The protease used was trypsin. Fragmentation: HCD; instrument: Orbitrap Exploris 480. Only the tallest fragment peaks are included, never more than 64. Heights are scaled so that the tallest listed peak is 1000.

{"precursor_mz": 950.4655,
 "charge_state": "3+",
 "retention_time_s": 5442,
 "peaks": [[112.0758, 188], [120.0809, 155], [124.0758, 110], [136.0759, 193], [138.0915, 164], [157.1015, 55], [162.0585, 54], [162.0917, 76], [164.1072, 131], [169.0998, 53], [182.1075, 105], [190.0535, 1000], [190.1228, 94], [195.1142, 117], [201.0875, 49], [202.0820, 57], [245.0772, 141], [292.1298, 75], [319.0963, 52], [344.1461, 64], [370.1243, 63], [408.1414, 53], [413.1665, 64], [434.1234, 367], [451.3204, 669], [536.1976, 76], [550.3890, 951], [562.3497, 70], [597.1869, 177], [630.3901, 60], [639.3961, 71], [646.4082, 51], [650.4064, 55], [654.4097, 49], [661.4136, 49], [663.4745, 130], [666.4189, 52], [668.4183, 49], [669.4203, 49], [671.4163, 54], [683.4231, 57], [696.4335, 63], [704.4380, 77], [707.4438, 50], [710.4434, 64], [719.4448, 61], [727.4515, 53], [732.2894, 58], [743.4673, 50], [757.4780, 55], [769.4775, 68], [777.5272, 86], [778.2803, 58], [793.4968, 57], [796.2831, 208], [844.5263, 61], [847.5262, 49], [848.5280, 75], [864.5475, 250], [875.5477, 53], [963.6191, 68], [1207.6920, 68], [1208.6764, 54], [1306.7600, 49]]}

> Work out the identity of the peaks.
120.0809 = immonium F, 136.0759 = immonium Y, 162.0585 = a1, 190.0535 = b1, 201.0875 = internal AE, 202.0820 = internal SN, 245.0772 = internal ED, 292.1298 = internal YQ, 319.0963 = b2, 344.1461 = internal VDE, 370.1243 = b3-CH4SO, 408.1414 = internal EDY, 434.1234 = b3, 451.3204 = y1, 536.1976 = internal EDYQ, 550.3890 = y2, 597.1869 = b4, 663.4745 = y3, 732.2894 = b6-CH4SO, 796.2831 = b6, 847.5262 = y5-NH3, 864.5475 = y5, 963.6191 = y6, 1207.6920 = y8, 1306.7600 = y9

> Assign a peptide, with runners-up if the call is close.
- (ac)-M(ox)EDYQAAEETAFVVDEVSNIVK(tmtpro) | 99%

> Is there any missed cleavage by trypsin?
Zero missed sites.

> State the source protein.
Dynein light chain Tctex-type 1 (DYNLT1, P63172), residues 1 to 22.

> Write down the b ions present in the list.
b1, b2, b3, b4 and b6.